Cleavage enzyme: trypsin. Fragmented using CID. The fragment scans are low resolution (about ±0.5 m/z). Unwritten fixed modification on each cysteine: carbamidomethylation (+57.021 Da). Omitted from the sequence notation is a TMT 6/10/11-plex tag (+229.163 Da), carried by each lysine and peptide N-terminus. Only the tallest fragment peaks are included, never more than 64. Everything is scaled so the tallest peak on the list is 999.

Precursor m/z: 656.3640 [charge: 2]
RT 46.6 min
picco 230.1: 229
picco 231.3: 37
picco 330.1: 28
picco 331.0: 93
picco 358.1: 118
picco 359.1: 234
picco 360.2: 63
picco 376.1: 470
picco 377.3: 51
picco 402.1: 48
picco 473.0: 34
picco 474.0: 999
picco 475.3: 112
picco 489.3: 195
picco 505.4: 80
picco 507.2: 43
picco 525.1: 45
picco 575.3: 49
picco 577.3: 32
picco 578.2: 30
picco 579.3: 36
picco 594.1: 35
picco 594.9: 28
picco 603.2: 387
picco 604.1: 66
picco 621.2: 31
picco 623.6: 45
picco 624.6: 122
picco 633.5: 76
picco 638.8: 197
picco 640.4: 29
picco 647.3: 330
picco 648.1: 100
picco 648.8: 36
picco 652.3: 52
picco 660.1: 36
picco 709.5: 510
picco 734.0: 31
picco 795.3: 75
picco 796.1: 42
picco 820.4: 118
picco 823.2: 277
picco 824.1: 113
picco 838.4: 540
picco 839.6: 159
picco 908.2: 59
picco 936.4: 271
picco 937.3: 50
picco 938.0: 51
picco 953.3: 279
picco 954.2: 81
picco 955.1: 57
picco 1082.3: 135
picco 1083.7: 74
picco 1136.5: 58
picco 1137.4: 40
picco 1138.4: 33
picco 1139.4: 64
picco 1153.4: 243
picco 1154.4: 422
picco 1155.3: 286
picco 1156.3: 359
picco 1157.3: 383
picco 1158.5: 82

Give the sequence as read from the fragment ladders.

Neutral precursor mass: 1310.713 Da, from m/z 656.3640 at charge 2+.

With water plus a proton (19.018) as the starting point, the y ladder from the C-terminus reads:
y1 376.1: +357.1 = K(+229.16)
y2 489.3: +113.2 = L/I
y3 652.3: +163.0 = Y
y4 709.5: +57.2 = G
y5 838.4: +128.9 = E
y6 953.3: +114.9 = D
Difference between MH+ and the last y ion: 358.4 = E with the terminal +229.16

b fragments, read from the N-terminus, starting with one proton (1.007):
b1 359.1: +358.1 = E with the terminal +229.16
b2 474.0: +114.9 = D
b3 603.2: +129.2 = E
b4 660.1: +56.9 = G
b5 823.2: +163.1 = Y
b6 936.4: +113.2 = L/I
Between the last b ion and the whole peptide (MH+ - H2O): 357.3 = K(+229.16)

The matched sequence, EDEGYIK, has a theoretical mass of 1310.712 Da. The mass differences alone cannot distinguish L from I.

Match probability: 99%
Ion assignments:
331.0 a1
358.1 y1-H2O
359.1 b1
360.2 b1 isotope
376.1 y1
377.3 y1 isotope
474.0 b2
489.3 y2
603.2 b3
604.1 b3 isotope
647.3 p-H2O++
652.3 y3
660.1 b4
709.5 y4
795.3 a5
820.4 y5-H2O
823.2 b5
824.1 b5 isotope
838.4 y5
839.6 y5 isotope
936.4 b6
937.3 b6 isotope
953.3 y6
954.2 y6 isotope